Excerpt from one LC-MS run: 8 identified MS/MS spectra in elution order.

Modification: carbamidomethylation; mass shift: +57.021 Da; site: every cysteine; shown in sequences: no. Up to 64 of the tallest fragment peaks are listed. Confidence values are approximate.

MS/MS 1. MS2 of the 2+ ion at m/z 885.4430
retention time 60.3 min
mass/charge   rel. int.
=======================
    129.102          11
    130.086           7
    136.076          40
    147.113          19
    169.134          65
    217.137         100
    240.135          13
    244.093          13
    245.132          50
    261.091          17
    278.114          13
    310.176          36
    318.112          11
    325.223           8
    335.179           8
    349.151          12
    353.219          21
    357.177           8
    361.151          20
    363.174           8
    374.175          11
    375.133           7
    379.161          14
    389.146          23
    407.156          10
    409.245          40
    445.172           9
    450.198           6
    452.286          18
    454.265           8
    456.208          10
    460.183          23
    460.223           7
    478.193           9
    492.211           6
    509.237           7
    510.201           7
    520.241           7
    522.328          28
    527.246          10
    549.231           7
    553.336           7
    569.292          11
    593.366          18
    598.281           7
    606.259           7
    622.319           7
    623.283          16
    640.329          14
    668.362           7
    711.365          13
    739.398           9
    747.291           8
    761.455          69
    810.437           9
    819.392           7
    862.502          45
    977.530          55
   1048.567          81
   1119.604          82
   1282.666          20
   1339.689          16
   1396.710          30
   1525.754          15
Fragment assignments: 147.113 = y1 +K; 310.176 = y2 +Y; 409.245 = y3 +V; 522.328 = y4 +I; 593.366 = y5 +A; 761.455 = y7 +PA; 862.502 = y8 +T; 977.530 = y9 +D; 1048.567 = y10 +A; 1119.604 = y11 +A; 1282.666 = y12 +Y; 1339.689 = y13 +G; 1396.710 = y14 +G; 1525.754 = y15 +E; 245.132 = b2 +LM; 374.175 = b3 +E; 129.102 = y1-H2O; 130.086 = y1-NH3; 217.137 = a2; 240.135 = PAA internal; 244.093 = EGG internal; 261.091 = ME internal; 278.114 = GGY internal; 318.112 = MEG internal; 349.151 = GGYA internal; 353.219 = PAAI internal; 375.133 = MEGG internal; 407.156 = EGGY internal; 452.286 = PAAIV internal; 136.076 = immonium Y
First choice: LMEGGYAADTPAAIVYK [high]
Modifications: none; Calculated monoisotopic mass: 1768.8706 Da; Share of listed intensity explained: 70%; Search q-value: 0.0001

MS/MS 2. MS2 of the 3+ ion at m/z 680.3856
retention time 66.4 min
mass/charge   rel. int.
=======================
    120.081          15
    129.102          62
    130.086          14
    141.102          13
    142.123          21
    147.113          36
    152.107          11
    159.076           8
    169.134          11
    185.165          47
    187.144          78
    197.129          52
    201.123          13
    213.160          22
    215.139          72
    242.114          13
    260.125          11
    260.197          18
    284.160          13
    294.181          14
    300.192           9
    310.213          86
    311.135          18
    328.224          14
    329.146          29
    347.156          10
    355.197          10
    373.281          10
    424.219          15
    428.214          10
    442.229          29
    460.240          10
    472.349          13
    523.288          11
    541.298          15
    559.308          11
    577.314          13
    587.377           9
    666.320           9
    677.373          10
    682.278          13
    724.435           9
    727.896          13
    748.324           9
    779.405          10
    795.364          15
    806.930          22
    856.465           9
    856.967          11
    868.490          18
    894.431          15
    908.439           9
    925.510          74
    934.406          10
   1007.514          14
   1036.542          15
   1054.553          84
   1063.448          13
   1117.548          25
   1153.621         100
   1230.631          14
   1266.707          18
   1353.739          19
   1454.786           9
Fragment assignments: 147.113 = y1 +K; 260.197 = y2 +L; 373.281 = y3 +L; 187.144 = y3++; 472.349 = y4 +V; 587.377 = y5 +D; 724.435 = y6 +H; 868.490 = y8 +GS; 925.510 = y9 +G; 1054.553 = y10 +E; 1153.621 = y11 +V; 577.314 = y11++; 1266.707 = y12 +I; 1353.739 = y13 +S; 677.373 = y13++; 1454.786 = y14 +T; 727.896 = y14++; 806.930 = y16++ +SA; 856.465 = y17++ +V; 215.139 = b2 +LT; 328.224 = b3 +L; 129.102 = y1-H2O; 130.086 = y1-NH3; 1036.542 = y10-H2O; 197.129 = b2-H2O; 310.213 = b3-H2O; 159.076 = SA internal; 185.165 = LV-CO internal; 201.123 = SI internal; 213.160 = LV internal; 242.114 = SAT-H2O internal; 260.125 = SAT internal; 300.192 = LVS internal; 347.156 = SATS internal; 856.967 = y17++ iso1
First choice: LTLVSATSIVEGGSHDVLLK [high]
Modifications: none; Calculated monoisotopic mass: 2038.1310 Da; Share of listed intensity explained: 71%; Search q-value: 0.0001

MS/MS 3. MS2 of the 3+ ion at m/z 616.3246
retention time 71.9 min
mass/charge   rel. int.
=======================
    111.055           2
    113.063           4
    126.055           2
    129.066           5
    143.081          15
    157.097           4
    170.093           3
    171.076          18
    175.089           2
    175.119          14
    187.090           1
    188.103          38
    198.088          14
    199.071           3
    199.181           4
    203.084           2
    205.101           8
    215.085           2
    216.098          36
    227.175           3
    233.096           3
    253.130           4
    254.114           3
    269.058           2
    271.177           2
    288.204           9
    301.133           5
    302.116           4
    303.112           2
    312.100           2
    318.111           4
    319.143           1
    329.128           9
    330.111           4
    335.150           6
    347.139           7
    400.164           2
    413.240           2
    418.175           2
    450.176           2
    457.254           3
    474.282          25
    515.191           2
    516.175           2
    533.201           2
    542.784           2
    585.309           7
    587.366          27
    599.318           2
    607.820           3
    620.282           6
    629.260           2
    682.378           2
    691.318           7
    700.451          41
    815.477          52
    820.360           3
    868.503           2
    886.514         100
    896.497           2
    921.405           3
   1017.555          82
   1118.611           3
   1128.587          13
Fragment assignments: 175.119 = y1 +R; 335.150 = y2 +C; 450.176 = y3 +D; 620.282 = y5 +GL; 691.318 = y6 +A; 820.360 = y7 +E; 921.405 = y8 +T; 227.175 = b2 +LL; 682.378 = b7-H2O; 199.181 = a2
First choice: LLTDSVALLTEAGLDCR [fairly high]
Modifications: only the fixed ones; Calculated monoisotopic mass: 1845.9506 Da; Share of listed intensity explained: 8%; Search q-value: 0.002
Likely also present: NTMADLLWLR (2+), giving 216.098 = b2; 288.204 = y2; 347.139 = b3; 418.175 = b4; 474.282 = y3; 533.201 = b5; 587.366 = y4; 700.451 = y5; 815.477 = y6; 886.514 = y7; 1017.555 = y8

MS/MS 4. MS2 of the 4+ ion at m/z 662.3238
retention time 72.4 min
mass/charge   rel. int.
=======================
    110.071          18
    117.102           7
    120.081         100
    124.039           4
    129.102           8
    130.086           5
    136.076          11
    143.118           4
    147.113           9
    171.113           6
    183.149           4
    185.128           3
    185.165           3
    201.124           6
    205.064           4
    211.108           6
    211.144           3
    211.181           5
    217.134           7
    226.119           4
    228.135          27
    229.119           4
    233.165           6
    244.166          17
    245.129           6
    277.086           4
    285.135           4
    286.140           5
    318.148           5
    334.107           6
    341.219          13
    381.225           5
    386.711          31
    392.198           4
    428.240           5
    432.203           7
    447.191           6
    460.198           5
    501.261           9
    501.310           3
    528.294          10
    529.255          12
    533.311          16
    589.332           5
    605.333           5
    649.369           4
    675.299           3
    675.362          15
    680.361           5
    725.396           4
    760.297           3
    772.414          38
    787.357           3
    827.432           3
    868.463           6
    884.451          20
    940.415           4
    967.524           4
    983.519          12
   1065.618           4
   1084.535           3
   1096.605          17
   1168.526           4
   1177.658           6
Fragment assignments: 147.113 = y1 +K; 244.166 = y2 +P; 381.225 = y3 +H; 528.294 = y4 +F; 675.362 = y5 +F; 772.414 = y6 +P; 386.711 = y6++; 171.113 = b2 +LG; 318.148 = b3 +M(ox); 447.191 = b4 +E; 675.299 = b6 +LD; 787.357 = b14++; 129.102 = y1-H2O; 130.086 = y1-NH3; 143.118 = a2; 201.124 = SL internal; 205.064 = GM(ox) internal; 217.134 = FP-CO internal; 229.119 = LD internal; 245.129 = FP internal; 277.086 = M(ox)E internal; 285.135 = FH internal; 334.107 = GM(ox)E internal; 392.198 = FPF internal; 432.203 = FFH internal; 529.255 = PFFH internal; 110.071 = immonium H; 120.081 = immonium F
First choice: LGM(ox)ELDLFSLHDEGPGFPFFHPK [high]
Modifications: oxidation on M3; Calculated monoisotopic mass: 2645.2624 Da; Share of listed intensity explained: 58%; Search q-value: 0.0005

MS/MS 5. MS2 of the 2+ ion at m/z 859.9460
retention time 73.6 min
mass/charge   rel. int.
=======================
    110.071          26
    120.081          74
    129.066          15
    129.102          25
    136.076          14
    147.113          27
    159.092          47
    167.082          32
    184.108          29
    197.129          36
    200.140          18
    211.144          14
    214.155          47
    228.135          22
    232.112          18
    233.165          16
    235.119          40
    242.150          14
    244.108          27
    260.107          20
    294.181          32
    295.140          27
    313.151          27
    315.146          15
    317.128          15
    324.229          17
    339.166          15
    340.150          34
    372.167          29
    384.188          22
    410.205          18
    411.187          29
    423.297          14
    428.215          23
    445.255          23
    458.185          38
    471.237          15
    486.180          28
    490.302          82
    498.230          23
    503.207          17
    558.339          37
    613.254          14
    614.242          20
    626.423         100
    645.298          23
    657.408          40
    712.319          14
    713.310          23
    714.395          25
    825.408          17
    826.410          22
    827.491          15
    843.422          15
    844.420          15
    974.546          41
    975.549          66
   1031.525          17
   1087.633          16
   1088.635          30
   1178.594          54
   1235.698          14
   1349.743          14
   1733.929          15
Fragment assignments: 147.113 = y1 +K; 1031.525 = y9; 1178.594 = y10 +F; 242.150 = b2 +QI; 428.215 = b4 +DA; 129.102 = y1-H2O; 339.166 = b3-H2O; 340.150 = b3-NH3; 410.205 = b4-H2O; 411.187 = b4-NH3; 214.155 = a2; 120.081 = immonium F
First choice: QIDAIFEDIEVDALK [fairly high]
Modifications: none; Calculated monoisotopic mass: 1717.8774 Da; Share of listed intensity explained: 22%; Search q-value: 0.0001
Likely also present: QMGWQVIPSQANFIFISHPVFK (3+), giving 260.107 = b2; 294.181 = y2; 317.128 = b3; 490.302 = y4; 503.207 = b4; 714.395 = y6; 843.422 = b7; 974.546 = y8; 1087.633 = y9

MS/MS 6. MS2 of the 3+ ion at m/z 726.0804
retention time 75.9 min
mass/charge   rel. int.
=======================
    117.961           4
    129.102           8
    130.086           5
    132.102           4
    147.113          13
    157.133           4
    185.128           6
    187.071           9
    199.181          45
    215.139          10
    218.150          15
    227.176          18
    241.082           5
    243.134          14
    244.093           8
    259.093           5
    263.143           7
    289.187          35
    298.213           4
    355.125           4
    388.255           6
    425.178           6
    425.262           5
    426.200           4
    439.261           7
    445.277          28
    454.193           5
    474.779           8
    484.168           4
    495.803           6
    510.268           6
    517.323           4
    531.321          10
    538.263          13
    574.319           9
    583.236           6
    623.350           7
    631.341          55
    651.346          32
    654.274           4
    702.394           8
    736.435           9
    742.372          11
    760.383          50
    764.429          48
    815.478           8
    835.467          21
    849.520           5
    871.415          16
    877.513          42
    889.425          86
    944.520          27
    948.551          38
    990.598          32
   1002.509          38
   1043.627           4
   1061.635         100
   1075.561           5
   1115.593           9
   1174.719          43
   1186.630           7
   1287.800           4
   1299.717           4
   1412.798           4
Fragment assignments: 147.113 = y1 +K; 218.150 = y2 +A; 289.187 = y3 +A; 388.255 = y4 +V; 445.277 = y5 +G; 574.319 = y6 +E; 631.341 = y7 +G; 760.383 = y8 +E; 889.425 = y9 +E; 1002.509 = y10 +I; 1115.593 = y11 +L; 1186.630 = y12 +A; 1299.717 = y13 +L; 1412.798 = y14 +L; 227.176 = b2 +II; 651.346 = b6; 764.429 = b7 +I; 877.513 = b8 +L; 439.261 = b8++; 990.598 = b9 +L; 495.803 = b9++; 1061.635 = b10 +A; 531.321 = b10++; 1174.719 = b11 +L; 1287.800 = b12 +I; 944.520 = b18++; 129.102 = y1-H2O; 130.086 = y1-NH3; 742.372 = y8-H2O; 871.415 = y9-H2O; 1043.627 = b10-H2O; 199.181 = a2; 623.350 = a6; 736.435 = a7; 849.520 = a8; 157.133 = LA-CO internal; 185.128 = LA internal; 187.071 = EG internal; 215.139 = IE-CO internal; 241.082 = EE-H2O internal; 243.134 = IE internal; 244.093 = GEG internal; 259.093 = EE internal; 298.213 = LLA internal; 425.178 = GTEH internal
First choice: IIGTEHILLALIEEGEGVAAK [high]
Modifications: none; Calculated monoisotopic mass: 2175.2151 Da; Share of listed intensity explained: 85%; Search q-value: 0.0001

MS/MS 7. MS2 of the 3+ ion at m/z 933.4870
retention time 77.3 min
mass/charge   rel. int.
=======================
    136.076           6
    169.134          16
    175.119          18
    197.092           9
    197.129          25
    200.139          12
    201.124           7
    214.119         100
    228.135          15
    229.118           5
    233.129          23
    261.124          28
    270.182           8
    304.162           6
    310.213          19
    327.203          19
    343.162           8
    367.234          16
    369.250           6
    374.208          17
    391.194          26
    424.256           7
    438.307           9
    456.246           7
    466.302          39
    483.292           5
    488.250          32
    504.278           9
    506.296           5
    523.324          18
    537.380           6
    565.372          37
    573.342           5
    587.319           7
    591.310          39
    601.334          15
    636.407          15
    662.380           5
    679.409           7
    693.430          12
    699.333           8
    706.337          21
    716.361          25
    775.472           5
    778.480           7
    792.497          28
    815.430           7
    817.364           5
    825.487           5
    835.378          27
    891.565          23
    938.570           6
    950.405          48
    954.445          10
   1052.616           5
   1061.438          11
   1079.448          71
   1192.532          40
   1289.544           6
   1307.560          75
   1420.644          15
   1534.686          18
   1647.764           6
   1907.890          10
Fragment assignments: 175.119 = y1 +R; 304.162 = y2 +E; 391.194 = y3 +S; 504.278 = y4 +L; 591.310 = y5 +S; 706.337 = y6 +D; 835.378 = y7 +E; 950.405 = y8 +D; 1079.448 = y9 +E; 1192.532 = y10 +I; 1307.560 = y11 +D; 1420.644 = y12 +I; 1534.686 = y13 +N; 1647.764 = y14 +L; 1907.890 = y16 +PY; 954.445 = y16++; 214.119 = b2 +VN; 327.203 = b3 +I; 424.256 = b4 +P; 523.324 = b5 +V; 636.407 = b6 +I; 693.430 = b7 +G; 792.497 = b8 +V; 891.565 = b9 +V; 817.364 = y7-H2O; 1061.438 = y9-H2O; 1289.544 = y11-H2O; 197.092 = b2-NH3; 506.296 = b5-NH3; 775.472 = b8-NH3; 169.134 = PV-CO internal; 197.129 = PV internal; 200.139 = NI-CO internal; 201.124 = SL internal; 228.135 = NI internal; 229.118 = ID internal; 233.129 = PY-CO internal; 261.124 = PY internal; 270.182 = VIG internal; 310.213 = IPV internal; 343.162 = NID internal; 367.234 = PVIG internal; 369.250 = VIGV internal; 374.208 = PYL internal; 456.246 = LNID internal; 466.302 = PVIGV internal; 488.250 = PYLN internal; 565.372 = PVIGVV internal; 601.334 = PYLNI internal; 716.361 = PYLNID internal; 136.076 = immonium Y
First choice: VNIPVIGVVPYLNIDIEDEDSLSER [high]
Modifications: none; Calculated monoisotopic mass: 2797.4386 Da; Share of listed intensity explained: 93%; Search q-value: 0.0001

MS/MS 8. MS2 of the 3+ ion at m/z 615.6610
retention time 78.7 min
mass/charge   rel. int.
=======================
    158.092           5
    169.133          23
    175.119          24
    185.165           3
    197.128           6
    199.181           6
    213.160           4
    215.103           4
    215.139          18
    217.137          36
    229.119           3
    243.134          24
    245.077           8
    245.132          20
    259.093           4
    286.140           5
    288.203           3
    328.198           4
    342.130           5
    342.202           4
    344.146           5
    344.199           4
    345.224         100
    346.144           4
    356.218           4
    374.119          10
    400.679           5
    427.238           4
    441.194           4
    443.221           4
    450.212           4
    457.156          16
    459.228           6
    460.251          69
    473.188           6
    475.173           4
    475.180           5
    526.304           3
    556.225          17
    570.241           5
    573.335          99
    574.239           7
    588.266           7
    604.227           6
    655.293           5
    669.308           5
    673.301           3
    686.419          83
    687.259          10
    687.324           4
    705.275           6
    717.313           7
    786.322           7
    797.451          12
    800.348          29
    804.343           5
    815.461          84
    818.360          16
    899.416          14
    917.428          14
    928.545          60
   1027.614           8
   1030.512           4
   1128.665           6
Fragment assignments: 175.119 = y1 +R; 288.203 = y2 +I; 345.224 = y3 +G; 460.251 = y4 +D; 573.335 = y5 +L; 686.419 = y6 +I; 815.461 = y7 +E; 928.545 = y8 +L; 1027.614 = y9 +V; 1128.665 = y10 +T; 245.132 = b2 +IM; 344.199 = b3 +V; 459.228 = b4 +D; 588.266 = b5 +E; 717.313 = b6 +E; 818.360 = b7 +T; 917.428 = b8 +V; 1030.512 = b9 +L; 158.092 = y1-NH3; 328.198 = y3-NH3; 443.221 = y4-NH3; 797.451 = y7-H2O; 800.348 = b7-H2O; 899.416 = b8-H2O; 217.137 = a2; 185.165 = VL-CO internal; 213.160 = VL internal; 215.103 = VD internal; 215.139 = LE-CO internal; 229.119 = LD internal; 243.134 = LE internal; 245.077 = DE internal; 259.093 = EE internal; 286.140 = LDG internal; 342.202 = VLE internal; 344.146 = VDE internal; 346.144 = MVD internal; 356.218 = LEI internal; 374.119 = DEE internal; 473.188 = VDEE internal
First choice: IMVDEETVLEILDGIR [high]
Modifications: none; Calculated monoisotopic mass: 1843.9601 Da; Share of listed intensity explained: 83%; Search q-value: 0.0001

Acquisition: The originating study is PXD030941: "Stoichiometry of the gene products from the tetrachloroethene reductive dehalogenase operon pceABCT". The sample comes from Dehalobacter restrictus. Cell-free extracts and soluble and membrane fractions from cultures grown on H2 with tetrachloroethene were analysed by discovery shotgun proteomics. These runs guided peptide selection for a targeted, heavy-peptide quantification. Enzymatic digestion was performed using trypsin. How were the spectra acquired? On Orbitrap Exploris 480, using HCD.